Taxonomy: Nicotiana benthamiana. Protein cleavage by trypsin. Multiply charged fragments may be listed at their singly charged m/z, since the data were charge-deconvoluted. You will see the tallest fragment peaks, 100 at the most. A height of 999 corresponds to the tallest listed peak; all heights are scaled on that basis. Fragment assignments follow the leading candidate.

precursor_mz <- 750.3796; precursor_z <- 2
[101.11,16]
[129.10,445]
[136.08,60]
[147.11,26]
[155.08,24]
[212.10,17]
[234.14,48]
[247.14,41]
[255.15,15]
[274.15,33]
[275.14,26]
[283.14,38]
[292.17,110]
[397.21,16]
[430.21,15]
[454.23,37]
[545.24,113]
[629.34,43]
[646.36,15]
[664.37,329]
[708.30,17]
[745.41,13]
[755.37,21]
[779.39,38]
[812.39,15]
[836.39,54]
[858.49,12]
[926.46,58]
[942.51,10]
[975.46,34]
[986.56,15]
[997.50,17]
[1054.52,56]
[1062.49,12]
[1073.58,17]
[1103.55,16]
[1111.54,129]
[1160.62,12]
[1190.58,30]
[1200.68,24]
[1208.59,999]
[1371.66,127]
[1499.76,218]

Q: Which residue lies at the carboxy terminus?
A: K = lysine.

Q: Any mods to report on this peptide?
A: No modification to report.

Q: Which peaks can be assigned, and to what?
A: 101.11 = a1, 129.10 = y1-H2O, 136.08 = imm. Y, 147.11 = y1, 155.08 = internal PG, 212.10 = internal PGG, 234.14 = y2, 274.15 = b2-H2O, 275.14 = b2-NH3, 283.14 = internal PGGA, 292.17 = b2, 397.21 = y3, 430.21 = internal PGGAF, 454.23 = y4, 545.24 = internal PGGAFD, 646.36 = y6-H2O, 664.37 = y6, 779.39 = y7, 836.39 = b8, 926.46 = y8, 997.50 = y9, 1054.52 = y10, 1103.55 = b11, 1111.54 = y11, 1190.58 = y12-H2O, 1208.59 = y12, 1371.66 = y13, 1499.76 = precursor

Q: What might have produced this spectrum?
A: KYPGGAFDPLGYSK 0.99

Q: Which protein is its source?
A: Chlorophyll a-b binding protein, chloroplastic (LOC104239439, A0A1U7XJY4, Nicotiana sylvestris), residues 167 to 180 (shared; other genes: 4).